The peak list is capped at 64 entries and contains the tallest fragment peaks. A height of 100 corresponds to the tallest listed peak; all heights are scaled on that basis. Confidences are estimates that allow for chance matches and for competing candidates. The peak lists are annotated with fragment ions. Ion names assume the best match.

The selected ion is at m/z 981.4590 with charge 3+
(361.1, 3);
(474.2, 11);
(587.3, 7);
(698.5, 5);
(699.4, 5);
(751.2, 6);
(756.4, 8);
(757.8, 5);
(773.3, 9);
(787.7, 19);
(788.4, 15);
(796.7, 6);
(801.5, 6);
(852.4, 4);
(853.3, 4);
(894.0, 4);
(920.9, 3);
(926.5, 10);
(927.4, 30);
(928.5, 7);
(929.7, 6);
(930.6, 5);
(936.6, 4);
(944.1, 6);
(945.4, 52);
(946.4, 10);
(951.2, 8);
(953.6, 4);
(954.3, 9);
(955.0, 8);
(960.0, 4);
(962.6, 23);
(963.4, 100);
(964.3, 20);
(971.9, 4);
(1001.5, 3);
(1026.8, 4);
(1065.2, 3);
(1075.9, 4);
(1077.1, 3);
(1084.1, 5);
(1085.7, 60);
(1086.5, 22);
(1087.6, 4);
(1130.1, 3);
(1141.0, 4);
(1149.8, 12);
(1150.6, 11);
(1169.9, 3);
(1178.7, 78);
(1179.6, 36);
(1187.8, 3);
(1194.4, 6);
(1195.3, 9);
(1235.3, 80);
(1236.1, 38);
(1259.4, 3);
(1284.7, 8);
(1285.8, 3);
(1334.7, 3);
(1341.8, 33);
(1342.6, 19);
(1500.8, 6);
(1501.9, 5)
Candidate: no confident match
Observed mass: 2941.355 Da

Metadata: Sample source (organism): Chlamydomonas reinhardtii. Sample conditions: run type: fraction series; strain: UTEX 2337 (cell wall-less); material: whole cells; extract: nuclear extract (CelLytic PN kit); method: size exclusion fractionation (BioSep-SEC-s4000), Orbitrap Fusion; fraction: 14. Enzyme used for proteolysis: trypsin. Fragment masses are of low resolution, good to about 0.5 m/z.